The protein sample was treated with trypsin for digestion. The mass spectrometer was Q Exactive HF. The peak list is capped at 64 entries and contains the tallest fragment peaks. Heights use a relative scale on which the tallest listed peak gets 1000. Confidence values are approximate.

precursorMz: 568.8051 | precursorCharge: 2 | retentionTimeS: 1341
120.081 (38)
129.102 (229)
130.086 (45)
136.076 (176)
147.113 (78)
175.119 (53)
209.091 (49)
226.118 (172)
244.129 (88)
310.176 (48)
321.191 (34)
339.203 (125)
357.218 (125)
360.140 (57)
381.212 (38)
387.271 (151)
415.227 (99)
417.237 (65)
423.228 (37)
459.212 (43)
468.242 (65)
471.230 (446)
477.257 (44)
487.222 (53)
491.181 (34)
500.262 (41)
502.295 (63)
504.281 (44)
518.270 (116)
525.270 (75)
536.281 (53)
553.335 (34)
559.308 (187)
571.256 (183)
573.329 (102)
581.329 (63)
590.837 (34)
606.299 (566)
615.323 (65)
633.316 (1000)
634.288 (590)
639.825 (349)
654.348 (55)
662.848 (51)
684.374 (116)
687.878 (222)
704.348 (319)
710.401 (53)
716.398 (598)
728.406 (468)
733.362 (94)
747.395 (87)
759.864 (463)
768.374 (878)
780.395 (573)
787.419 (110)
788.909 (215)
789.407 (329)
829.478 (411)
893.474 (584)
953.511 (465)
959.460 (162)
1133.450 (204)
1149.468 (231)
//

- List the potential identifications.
  DKLFPM[+15.9949]LEK [confident]

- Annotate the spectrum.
  Imm-F 120.081, y(1)-H2O 129.102, y(1)-NH3 130.086, y(1) 147.113, b(2)-H2O 226.118, b(2) 244.129, b(3)-H2O 339.203, b(3) 357.218, int PM[+15.9949]LE 487.222, y(8)-H2O²⁺ 502.295, b(4) 504.281, y(4)-H2O 518.270, y(4) 536.281, y(5)-H2O 615.323, y(5) 633.316, b(6)-CH4SO 684.374, y(6)-CH4SO 716.398, y(6) 780.395, y(7)-CH4SO 829.478, y(7) 893.474